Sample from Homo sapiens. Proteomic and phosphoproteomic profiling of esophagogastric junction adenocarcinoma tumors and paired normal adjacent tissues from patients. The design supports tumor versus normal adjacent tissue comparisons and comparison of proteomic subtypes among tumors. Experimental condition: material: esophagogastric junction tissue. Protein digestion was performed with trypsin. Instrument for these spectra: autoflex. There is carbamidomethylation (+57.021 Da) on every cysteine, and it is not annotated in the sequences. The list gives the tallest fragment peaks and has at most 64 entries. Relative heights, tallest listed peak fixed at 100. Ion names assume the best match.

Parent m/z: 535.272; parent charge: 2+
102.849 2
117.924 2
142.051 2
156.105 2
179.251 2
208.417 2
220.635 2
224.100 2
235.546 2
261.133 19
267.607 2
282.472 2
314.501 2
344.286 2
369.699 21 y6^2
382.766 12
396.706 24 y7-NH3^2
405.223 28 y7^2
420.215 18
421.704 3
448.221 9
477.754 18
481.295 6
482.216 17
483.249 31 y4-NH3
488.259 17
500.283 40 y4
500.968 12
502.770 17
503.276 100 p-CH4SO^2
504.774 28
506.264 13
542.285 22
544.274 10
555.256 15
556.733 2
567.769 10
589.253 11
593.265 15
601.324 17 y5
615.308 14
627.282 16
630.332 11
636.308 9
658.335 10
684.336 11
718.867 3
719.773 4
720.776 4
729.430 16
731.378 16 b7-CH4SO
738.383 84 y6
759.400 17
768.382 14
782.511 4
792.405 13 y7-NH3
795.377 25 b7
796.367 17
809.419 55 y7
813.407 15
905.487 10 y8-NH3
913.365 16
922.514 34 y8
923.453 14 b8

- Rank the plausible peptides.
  {"M[+15.9949]LAHTPQQK": "secure"}

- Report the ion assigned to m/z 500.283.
  The ion observed at m/z 500.283 is y4. It represents the last 4 residues (PQQK), charge 1+.